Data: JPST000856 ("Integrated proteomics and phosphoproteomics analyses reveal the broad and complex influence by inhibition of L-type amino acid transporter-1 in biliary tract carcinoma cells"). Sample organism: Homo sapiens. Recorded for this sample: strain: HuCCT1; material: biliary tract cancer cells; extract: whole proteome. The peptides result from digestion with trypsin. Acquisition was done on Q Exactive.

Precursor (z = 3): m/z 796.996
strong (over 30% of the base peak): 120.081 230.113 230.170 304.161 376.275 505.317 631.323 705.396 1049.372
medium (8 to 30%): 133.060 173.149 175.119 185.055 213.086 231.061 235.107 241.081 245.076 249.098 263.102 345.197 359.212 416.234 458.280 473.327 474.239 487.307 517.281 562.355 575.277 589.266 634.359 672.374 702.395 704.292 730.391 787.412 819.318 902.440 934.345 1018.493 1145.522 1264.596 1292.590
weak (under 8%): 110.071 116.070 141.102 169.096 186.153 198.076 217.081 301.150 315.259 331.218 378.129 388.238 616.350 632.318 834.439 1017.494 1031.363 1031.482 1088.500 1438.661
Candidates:
1. [+229.1629]-EDDDDDDFDDEEAEEK[+229.1629] (high, 99%)
Calculated mass: 2387.9654 Da; Matched intensity: 51%; Source protein: Nucleophosmin (NPM1, P06748); Organism: Homo sapiens; Measured neutral mass: 2387.966 Da
Annotated peaks: imm. F at 120.08, internal DE-CO at 217.08, whole tag at 230.17, internal DD at 231.06, internal DF-CO at 235.11, internal DE at 245.08, internal DF at 263.10, a1 at 331.22, b1 at 359.21, y1 at 376.28, internal DDF at 378.13, b2 at 474.24, y2-H2O at 487.31, y2 at 505.32, b3 at 589.27, y3-H2O at 616.35, y3 at 634.36, b4 at 704.29, y4 at 705.40, b5 at 819.32, y5 at 834.44, b6 at 934.35, b7-H2O at 1031.36, b7 at 1049.37